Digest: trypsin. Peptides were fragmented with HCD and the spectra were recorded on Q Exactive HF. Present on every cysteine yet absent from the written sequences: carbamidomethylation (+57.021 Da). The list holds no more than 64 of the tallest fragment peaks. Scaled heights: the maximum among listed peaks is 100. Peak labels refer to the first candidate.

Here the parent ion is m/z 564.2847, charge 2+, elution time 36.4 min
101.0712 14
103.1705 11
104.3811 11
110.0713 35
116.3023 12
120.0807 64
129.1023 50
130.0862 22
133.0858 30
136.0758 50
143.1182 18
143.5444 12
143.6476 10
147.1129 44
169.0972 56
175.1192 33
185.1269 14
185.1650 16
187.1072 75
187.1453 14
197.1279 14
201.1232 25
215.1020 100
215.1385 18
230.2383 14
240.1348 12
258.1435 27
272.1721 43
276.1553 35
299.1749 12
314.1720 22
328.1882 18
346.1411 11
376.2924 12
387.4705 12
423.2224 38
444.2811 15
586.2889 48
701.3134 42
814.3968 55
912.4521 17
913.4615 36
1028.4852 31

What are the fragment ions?
b2 215.10, a2 187.11, imm(F) 120.08, y6 814.40, imm(Y) 136.08, y1-H2O 129.10, y4 586.29, y1 147.11, y5 701.31, y3 423.22, y7 913.46, y2 276.16, y8 1028.49, y2-H2O 258.14, y1-NH3 130.09, b3 314.17, internal DVL 328.19

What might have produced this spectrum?
VDVLDYFEK
How sure: confident, 99%

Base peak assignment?
The signal at m/z 215.1020 corresponds to b2, namely the first 2 residues (VD), charge 1+.